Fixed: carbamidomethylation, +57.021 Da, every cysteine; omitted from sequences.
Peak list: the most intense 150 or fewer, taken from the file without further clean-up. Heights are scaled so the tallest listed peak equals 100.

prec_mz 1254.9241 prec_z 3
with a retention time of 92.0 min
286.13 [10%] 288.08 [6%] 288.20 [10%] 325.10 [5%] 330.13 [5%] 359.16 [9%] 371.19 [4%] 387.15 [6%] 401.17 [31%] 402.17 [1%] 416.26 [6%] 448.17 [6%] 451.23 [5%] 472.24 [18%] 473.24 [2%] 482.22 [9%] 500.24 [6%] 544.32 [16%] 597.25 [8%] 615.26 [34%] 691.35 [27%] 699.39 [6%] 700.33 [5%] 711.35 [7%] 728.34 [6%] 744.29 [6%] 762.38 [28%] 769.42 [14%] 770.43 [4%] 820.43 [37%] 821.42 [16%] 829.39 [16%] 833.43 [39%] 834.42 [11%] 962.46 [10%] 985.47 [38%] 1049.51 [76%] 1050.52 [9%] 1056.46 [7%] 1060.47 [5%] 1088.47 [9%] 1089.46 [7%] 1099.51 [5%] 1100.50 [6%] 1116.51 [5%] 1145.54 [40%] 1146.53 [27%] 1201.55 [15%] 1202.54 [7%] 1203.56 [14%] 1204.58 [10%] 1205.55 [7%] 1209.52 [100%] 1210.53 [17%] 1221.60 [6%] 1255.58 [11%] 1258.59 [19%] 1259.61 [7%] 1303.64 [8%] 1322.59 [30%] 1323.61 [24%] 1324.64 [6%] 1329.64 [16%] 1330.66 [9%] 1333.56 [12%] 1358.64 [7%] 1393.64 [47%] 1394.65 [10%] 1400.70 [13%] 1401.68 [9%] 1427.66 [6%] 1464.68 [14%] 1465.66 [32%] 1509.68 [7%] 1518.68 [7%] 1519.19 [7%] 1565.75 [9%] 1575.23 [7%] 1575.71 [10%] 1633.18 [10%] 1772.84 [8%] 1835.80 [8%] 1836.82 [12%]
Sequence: LGDDVDLEQIAAETHGYVGSDIAALCSEAAM(ox)QQIR
Confidence in the match: 0.90
Mods: oxidation on M31
Monoisotopic mass: 3761.7513 Da
Bonds covered: 18 of 34
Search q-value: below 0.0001
Source protein: CDC48 protein (SMACR_00109, A0A8S8ZNS3)
Position in protein: 410-444
Protein's organism: Sordaria macrospora
Measured neutral mass: 3761.750 Da
Residues the ladder does not order: L1-D3, E8-V18, G19-I22, I34-R35
Fragment matches:
286.13: b_3
288.08: int(GDD)
288.20: y_2
330.13: int(DDV)
371.19: int(LEQ)
387.15: int(GDDV)
401.17: b_4
402.17: b_4 iso1
416.26: y_3
472.24: a_5
473.24: a_5 iso1
482.22: b_5-H2O
500.24: b_5
544.32: y_4
597.25: b_6-H2O
615.26: b_6
691.35: y_5
728.34: b_7
762.38: y_6
833.43: y_7
962.46: y_8
1049.51: y_9
1050.52: y_9 iso1
1209.52: y_10
1210.53: y_10 iso1
1322.59: y_11
1323.61: y_11 iso1
1393.64: y_12
1394.65: y_12 iso1
1464.68: y_13
1465.66: b_28++
1509.68: y_28-NH3++
1565.75: y_29-H2O++
1836.82: y_17

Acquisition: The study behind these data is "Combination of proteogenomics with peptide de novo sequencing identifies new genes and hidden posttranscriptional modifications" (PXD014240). The sample material stems from Sordaria macrospora. Experimental condition: strain: R19027 (wild type); genotype: wild type; genome: PRJNA391581; material: mycelium; time: 7 days; medium: BMM liquid medium; method: trypsin digestion, pH 8. Proteolysis was carried out with trypsin.